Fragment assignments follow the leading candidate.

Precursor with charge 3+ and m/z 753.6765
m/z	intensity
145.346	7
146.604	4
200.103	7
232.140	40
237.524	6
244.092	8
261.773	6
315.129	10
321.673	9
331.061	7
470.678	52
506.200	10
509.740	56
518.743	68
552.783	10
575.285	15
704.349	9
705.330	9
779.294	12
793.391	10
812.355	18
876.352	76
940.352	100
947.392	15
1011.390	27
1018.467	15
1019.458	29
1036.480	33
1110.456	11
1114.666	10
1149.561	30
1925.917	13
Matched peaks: 200.103 [b2] | 232.140 [y2] | 244.092 [internal GAD] | 315.129 [internal AGAD] | 470.678 [y8(2+)] | 506.200 [y9(2+)] | 509.740 [b11-18(2+)] | 518.743 [b11(2+)] | 575.285 [b12(2+)] | 704.349 [b7-18] | 705.330 [b7-17] | 779.294 [y7-64] | 793.391 [b8] | 876.352 [y8-64] | 940.352 [y8] | 947.392 [y9-64] | 1011.390 [y9] | 1018.467 [b11-18] | 1019.458 [b11-17] | 1036.480 [b11] | 1110.456 [y10] | 1149.561 [b12]
Rank 1: QAVSHAQAGADIVAPSDM(+15.99)M(+15.99)DGR [90%]
Mods: oxidation on M18 and oxidation on M19 | Precursor mass error: +0.9 ppm | Matched intensity: 88% | Backbone bonds with an ion: 7 of 21 | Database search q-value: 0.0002 | Protein match: Delta-aminolevulinic acid dehydratase (THSYN_25610, A0A2K8UEM3) | Species: Candidatus Thiodictyon | Precursor neutral mass: 2258.008 Da | Residues whose order the peaks leave open: Q1-A2, V3-A8, G9-D11, P15-D20, G21-R22

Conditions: The sample originates from Candidatus Thiodictyon syntrophicum str. Cad16. Experimental condition: strain: Cad16T; genome: GCA_002813775.1; material: cells from in situ dialysis bag culture; medium: autotrophic Pfennig's medium II; setting: Lake Cadagno chemocline, in situ. The peptides result from digestion with trypsin. MS2 spectra: HCD, acquired on Q Exactive.